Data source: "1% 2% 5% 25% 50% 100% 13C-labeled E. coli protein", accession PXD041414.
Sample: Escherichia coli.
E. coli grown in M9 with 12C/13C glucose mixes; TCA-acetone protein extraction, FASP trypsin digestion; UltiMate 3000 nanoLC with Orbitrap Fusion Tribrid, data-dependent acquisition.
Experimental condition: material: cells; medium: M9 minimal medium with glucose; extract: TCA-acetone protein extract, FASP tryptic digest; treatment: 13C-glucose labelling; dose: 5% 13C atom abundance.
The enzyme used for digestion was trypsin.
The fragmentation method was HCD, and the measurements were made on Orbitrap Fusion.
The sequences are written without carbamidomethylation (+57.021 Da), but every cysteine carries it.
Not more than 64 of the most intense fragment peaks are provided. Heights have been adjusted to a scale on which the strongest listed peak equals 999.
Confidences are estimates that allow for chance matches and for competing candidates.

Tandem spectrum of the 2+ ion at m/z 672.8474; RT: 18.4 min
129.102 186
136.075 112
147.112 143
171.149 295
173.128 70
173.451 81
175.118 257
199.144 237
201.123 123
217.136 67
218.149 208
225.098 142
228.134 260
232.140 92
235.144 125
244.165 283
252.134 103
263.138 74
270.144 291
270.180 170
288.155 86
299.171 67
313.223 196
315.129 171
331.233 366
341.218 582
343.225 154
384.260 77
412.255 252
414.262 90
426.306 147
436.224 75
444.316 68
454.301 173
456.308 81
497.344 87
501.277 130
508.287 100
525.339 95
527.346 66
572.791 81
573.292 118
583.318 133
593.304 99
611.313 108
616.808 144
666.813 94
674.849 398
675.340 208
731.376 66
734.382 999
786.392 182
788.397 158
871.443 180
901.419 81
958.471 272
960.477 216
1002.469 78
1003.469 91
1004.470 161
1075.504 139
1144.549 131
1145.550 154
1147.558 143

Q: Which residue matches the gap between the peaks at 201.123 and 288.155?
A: With a residue mass of 87.032, serine (S) matches the gap of 87.032.

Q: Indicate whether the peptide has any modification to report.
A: No, nothing to report.

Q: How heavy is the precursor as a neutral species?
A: From (m/z − 1.00728) × 2 we get 1343.680 Da.

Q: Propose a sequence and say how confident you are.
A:
#1 LSSVSHPEYIGR (0.99)

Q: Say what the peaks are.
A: 136.075 [Imm-Y]; 173.128 [a2]; 175.118 [y1]; 201.123 [b2]; 232.140 [y2]; 270.144 [b3-H2O]; 288.155 [b3]; 436.224 [y7^2]; 508.287 [y4]; 572.791 [y10^2]; 583.318 [a6]; 593.304 [b6-H2O]; 611.313 [b6]; 734.382 [y6]; 871.443 [y7]; 958.471 [y8]

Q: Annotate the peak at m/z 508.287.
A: The ion observed at m/z 508.287 is y4. It represents the last 4 residues (YIGR), charge 1+.

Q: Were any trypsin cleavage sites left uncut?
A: None present.

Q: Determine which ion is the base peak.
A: m/z 734.382 is y6: the last 6 residues (PEYIGR), charge 1+.